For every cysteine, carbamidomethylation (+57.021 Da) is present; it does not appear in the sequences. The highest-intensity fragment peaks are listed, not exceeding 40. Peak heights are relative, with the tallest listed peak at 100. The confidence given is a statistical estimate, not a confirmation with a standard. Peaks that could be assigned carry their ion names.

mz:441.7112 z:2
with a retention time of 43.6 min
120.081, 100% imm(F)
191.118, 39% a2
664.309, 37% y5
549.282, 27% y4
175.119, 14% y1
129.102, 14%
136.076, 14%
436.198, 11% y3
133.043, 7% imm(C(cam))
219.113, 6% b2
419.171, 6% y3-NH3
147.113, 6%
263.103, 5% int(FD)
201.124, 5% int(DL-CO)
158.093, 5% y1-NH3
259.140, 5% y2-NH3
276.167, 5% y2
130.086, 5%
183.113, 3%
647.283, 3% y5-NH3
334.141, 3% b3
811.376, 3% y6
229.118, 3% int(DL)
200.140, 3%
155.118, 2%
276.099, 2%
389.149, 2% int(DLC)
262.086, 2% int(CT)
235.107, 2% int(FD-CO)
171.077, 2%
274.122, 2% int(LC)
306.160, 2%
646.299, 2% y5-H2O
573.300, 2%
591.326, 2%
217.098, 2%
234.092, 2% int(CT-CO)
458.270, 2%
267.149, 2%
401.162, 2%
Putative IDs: {"AFDLCTR": 0.99}
Chemical formula: C37H59N11O12S | Monoisotopic mass: 881.4065 Da | Mass error: +1.5 ppm | Intensity explained: 83% | Species: Treponema denticola | Stretches of unproven order: none

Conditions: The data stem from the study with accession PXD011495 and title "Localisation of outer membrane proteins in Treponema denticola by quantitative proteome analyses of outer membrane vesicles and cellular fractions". The sample originates from Treponema denticola ATCC 35405. Conditions of this sample: strain: ATCC 35405. For digestion, trypsin was used. Instrument: Q Exactive (fragmentation by HCD).